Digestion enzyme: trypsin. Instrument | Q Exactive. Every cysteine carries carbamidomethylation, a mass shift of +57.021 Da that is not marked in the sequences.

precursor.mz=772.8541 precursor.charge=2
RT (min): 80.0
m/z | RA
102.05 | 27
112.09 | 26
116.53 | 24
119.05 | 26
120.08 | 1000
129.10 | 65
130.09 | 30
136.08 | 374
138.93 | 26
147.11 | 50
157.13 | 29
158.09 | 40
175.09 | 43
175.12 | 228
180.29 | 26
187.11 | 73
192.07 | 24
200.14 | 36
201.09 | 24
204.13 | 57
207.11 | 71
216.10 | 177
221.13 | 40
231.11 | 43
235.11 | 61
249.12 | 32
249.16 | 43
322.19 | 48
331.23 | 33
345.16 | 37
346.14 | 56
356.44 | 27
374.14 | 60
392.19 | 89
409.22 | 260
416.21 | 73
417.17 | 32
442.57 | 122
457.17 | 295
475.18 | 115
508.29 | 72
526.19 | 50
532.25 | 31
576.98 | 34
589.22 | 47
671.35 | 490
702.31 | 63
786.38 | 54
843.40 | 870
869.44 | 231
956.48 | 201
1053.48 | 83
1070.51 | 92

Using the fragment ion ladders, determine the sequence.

The precursor, m/z 772.8541 with charge state 2+, has neutral mass 1543.694 Da.

From a start of water plus a proton (19.018), the y ions read from the C-terminal end:
y1 175.12: +156.10 = R
y2 322.19: +147.07 = F
y3 409.22: +87.03 = S
y4 508.29: +99.07 = V
y5 671.35: +163.06 = Y
y6 786.38: +115.03 = D
y7 843.40: +57.02 = G
y8 956.48: +113.08 = L/I
y9 1070.51: +114.03 = N
Difference between MH+ and the last y ion: 474.19 = a gap of unknown composition

Take a proton (1.007) as the start and read the b series from the N-terminus:
b ion 374.14: +373.13 = a gap of unknown composition
b ion 475.18: +101.04 = T
b ion 589.22: +114.04 = N
b ion 702.31: +113.09 = L/I

That gives {373.13}TNLGDYVSFR; these steps do not settle the rest. I and L are not distinguished.

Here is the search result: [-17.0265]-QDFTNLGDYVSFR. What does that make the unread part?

[-17.0265]-QDF weighs 373.127, for the gap of 373.13.
The whole peptide comes to 1543.694 Da, against 1543.694 measured.

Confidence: confident
Ions assigned: 112.09 -> imm(R-NH3); 120.08 -> imm(F); 136.08 -> imm(Y); 158.09 -> y1-NH3; 175.12 -> y1; 187.11 -> internal VS; 207.11 -> internal SF-CO; 216.10 -> internal TN; 221.13 -> internal FT-CO; 231.11 -> internal FT-H2O; 235.11 -> internal SF; 249.12 -> internal FT; 322.19 -> y2; 346.14 -> a3; 374.14 -> b3; 392.19 -> y3-NH3; 409.22 -> y3; 457.17 -> b4-H2O; 475.18 -> b4; 508.29 -> y4; 589.22 -> b5; 671.35 -> y5; 702.31 -> b6; 786.38 -> y6; 843.40 -> y7; 956.48 -> y8; 1070.51 -> y9